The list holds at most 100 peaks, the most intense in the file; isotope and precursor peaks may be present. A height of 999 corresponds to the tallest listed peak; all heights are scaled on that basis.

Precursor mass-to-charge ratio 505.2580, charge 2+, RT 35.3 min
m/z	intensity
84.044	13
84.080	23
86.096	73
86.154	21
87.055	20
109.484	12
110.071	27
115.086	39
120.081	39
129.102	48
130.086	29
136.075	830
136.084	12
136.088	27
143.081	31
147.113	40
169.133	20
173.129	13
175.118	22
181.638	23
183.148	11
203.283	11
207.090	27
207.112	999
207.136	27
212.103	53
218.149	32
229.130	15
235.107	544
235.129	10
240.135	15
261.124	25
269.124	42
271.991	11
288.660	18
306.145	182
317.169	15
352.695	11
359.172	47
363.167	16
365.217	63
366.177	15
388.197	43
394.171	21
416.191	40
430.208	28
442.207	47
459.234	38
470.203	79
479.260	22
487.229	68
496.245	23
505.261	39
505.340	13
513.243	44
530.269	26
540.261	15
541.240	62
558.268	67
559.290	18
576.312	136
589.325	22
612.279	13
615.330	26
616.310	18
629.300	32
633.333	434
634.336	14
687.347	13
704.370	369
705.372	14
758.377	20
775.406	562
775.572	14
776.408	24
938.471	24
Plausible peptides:
1. AYAAGPNFAK - 99%
PTMs: none
Monoisotopic mass: 1008.5029 Da
Error: -1.4 ppm
Bonds covered: 9 of 9
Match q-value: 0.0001
From protein: Importin subunit beta-1 (KPNB1, Q9FJD4)
Order not shown by the fragments: none
Peak annotations: 84.080 = K-NH3 immonium, 87.055 = N immonium, 115.086 = int AA-CO, 120.081 = F immonium, 129.102 = y1-H2O, 130.086 = y1-NH3, 136.075 = Y immonium, 143.081 = int AA, 147.113 = y1, 207.112 = a2, 212.103 = int PN, 218.149 = y2, 235.107 = b2, 269.124 = int GPN, 288.660 = y5 2+, 306.145 = b3, 317.169 = y6 2+, 359.172 = b4-H2O, 363.167 = int YAAG, 365.217 = y3, 416.191 = b5-H2O, 430.208 = int PNFA, 479.260 = y4, 505.261 = parent 2+, 513.243 = b6-H2O, 559.290 = y5-NH3, 576.312 = y5, 616.310 = y6-NH3, 633.333 = y6, 634.336 = y6 iso1, 687.347 = y7-NH3, 704.370 = y7, 705.372 = y7 iso1, 758.377 = y8-NH3, 775.406 = y8, 776.408 = y8 iso1, 938.471 = y9

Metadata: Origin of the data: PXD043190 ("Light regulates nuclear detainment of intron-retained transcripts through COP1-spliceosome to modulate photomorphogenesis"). The sample was sourced from Arabidopsis thaliana. Recorded for this sample: genotype: DCS1 overexpression (YFP tag); treatment: immunoprecipitation bait DCS1 (YFP tag). Proteins were proteolysed with trypsin. These are HCD spectra acquired on Orbitrap Fusion.